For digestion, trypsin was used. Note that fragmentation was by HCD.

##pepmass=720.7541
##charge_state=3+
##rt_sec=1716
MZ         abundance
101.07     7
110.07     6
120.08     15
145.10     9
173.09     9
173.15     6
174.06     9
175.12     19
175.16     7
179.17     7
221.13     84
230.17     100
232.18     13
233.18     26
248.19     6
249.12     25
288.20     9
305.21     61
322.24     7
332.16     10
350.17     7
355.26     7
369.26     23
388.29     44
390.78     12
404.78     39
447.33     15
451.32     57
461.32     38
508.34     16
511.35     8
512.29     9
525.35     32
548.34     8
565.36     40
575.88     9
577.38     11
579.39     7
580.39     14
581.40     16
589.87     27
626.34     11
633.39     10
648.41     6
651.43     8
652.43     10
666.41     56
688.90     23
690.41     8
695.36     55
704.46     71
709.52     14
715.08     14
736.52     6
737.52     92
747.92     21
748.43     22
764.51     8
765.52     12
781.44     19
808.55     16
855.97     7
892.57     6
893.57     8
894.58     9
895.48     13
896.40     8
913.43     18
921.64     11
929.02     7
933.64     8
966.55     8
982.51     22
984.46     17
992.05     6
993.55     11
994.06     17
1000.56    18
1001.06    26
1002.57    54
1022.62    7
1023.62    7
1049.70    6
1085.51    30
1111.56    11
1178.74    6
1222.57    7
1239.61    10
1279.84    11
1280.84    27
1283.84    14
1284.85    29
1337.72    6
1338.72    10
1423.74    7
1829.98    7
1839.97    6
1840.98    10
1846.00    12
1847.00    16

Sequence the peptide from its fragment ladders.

With m/z 720.7541 and charge 3+, the precursor has a neutral mass of 2159.240 Da.

In the y series, reading runs from the C-terminus and begins at water plus a proton (19.018):
y1 451.32: +432.30 = K(+304.21)
y2 565.36: +114.04 = N
y3 666.41: +101.05 = T
y4 781.44: +115.03 = D
y5 895.48: +114.04 = N
y6 982.51: +87.03 = S
y7 1111.56: +129.05 = E
y8 1239.61: +128.05 = Q
y10 1423.74: +184.13 = a gap consistent with A + L/I
Delta (MH+ - last y): 736.51 = K(+304.21) with the terminal +304.21

b series, reading in from the N-terminus, initial value a proton (1.007):
b1 737.52: +736.51 = K(+304.21) with the terminal +304.21
b2 808.55: +71.03 = A
b3 921.64: +113.09 = L/I
b4 1049.70: +128.06 = Q
b5 1178.74: +129.04 = E

Assigned peptide [TMTpro]-K[TMTpro]AIQESNDTNK[TMTpro], theoretical mass 2159.237 Da. The ladders do not distinguish L from I.

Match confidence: secure
Matched peaks: b1+ at 737.52 | tag ion at 305.21 | y1+ at 451.32 | y3+ at 666.41 | y2+ at 565.36 | b2++ at 404.78 | b3++ at 461.32 | b4++ at 525.35 | b5++ at 589.87 | b1++ at 369.26 | b8++ 13C at 748.43 | y6+ at 982.51 | b8++ at 747.92 | y4+ at 781.44 | b2+ at 808.55 | a1+ at 709.52 | prec-NH3+++ at 715.08 | y5+ at 895.48 | y7+ at 1111.56 | b3+ at 921.64 | b6++ at 633.39 | y8+ at 1239.61 | b7++ at 690.41 | y2-NH3+ at 548.34 | y10+ at 1423.74 | immonium Q at 101.07 | b4+ at 1049.70 | b5+ at 1178.74